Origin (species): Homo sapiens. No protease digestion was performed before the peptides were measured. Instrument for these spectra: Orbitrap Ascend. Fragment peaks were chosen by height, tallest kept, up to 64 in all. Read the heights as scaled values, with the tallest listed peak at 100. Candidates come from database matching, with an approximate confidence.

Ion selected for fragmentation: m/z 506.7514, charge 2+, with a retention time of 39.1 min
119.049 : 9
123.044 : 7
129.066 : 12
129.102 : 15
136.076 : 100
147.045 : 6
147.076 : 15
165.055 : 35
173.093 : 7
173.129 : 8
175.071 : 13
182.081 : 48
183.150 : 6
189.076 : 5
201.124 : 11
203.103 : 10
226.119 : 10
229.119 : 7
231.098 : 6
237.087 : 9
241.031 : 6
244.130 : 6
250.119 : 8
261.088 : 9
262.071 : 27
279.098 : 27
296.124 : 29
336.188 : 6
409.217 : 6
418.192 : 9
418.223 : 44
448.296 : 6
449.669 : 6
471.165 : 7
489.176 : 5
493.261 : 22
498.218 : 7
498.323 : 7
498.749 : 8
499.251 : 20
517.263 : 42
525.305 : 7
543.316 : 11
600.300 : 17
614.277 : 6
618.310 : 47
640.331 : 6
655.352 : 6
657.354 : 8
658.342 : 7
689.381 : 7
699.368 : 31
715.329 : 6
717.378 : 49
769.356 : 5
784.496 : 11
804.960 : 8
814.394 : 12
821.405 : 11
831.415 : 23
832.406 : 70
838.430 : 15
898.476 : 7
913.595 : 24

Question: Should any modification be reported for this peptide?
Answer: No, there is none to report.

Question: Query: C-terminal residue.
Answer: Tyrosine, written Y.

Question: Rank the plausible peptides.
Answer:
1. SSDKVTVNY, firm, 99%

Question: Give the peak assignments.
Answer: 136.076 immonium Y; 147.076 a2; 173.129 internal VT-28; 175.071 b2; 182.081 y1; 201.124 internal VT; 244.130 internal DK; 279.098 y2-17; 296.124 y2; 418.192 b4; 499.251 b5-18; 517.263 b5; 600.300 b6-18; 618.310 b6; 689.381 a7; 699.368 b7-18; 717.378 b7; 814.394 b8-17; 821.405 y7-17; 831.415 b8; 838.430 y7

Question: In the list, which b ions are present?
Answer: b2, b4, b5, b6, b7 and b8.

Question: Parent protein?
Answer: Protein-arginine deiminase type-2 (PADI2, Q9Y2J8), residues 89 to 97.

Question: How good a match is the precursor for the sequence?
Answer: Theoretical m/z = 506.7509, thus error = +0.9 ppm.

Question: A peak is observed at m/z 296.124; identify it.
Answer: The identity of the m/z 296.124 peak is y2: the last 2 residues (NY), charge 1+.